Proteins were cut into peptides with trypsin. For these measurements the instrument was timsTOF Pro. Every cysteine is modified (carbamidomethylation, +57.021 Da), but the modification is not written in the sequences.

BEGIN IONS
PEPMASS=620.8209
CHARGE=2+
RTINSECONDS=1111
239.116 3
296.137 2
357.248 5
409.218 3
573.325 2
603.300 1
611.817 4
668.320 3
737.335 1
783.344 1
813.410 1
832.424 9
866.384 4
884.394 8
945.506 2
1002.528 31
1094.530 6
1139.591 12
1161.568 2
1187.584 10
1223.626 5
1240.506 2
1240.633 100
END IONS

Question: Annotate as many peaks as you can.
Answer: y3 +PLK 357.248 | y5 +SE 573.325 | y7 +CV 832.424 | y8 +I 945.506 | y9 +G 1002.528 | y10 +H 1139.591 | b2 +TH 239.116 | b3 +G 296.137 | b4 +I 409.218 | b6 +CV 668.320 | b8 +SE 884.394 | b10 +PL 1094.530 | b7-H2O 737.335 | b8-H2O 866.384 | precursor-H2O(2+) 611.817 | precursor 1240.633

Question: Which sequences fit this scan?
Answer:
1. THGICVSEPLK | secure, 99%